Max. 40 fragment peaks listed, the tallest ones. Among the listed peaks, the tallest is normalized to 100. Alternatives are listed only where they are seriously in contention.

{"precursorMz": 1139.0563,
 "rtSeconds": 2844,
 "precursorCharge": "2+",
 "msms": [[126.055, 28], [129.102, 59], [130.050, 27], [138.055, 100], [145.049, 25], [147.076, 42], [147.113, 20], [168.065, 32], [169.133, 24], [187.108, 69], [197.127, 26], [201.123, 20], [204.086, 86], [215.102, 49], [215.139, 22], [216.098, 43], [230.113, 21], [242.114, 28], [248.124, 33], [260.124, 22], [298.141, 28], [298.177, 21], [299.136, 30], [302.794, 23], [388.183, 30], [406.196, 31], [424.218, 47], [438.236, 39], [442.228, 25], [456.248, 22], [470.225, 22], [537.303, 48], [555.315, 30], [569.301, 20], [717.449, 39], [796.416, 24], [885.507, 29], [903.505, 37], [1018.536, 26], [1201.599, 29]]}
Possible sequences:
1) DVSQTESGQLDVDADTKDLLK - 0.85
Formula: C94H157N25O40; Calculated mass: 2276.1020 Da; Share of listed intensity explained: 24%; Bonds covered: 5 of 20; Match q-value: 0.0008; Specificity: one end was not made by the enzyme; Order not fixed by the main ion series: D1-V2, S3-V12, A14-D15, T16-L20
Assigned peaks: 129.102: y1-H2O, 147.113: y1, 187.108: a2, 215.102: b2, 717.449: y6, 885.507: y8-H2O, 903.505: y8, 1018.536: y9

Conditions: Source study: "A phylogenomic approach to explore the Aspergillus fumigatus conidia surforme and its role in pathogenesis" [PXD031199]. Recorded for this sample: material: conidial surface peptides (trypsin shaving); medium: potato dextrose agar. The sample was digested using trypsin. Which instrument? Q Exactive HF.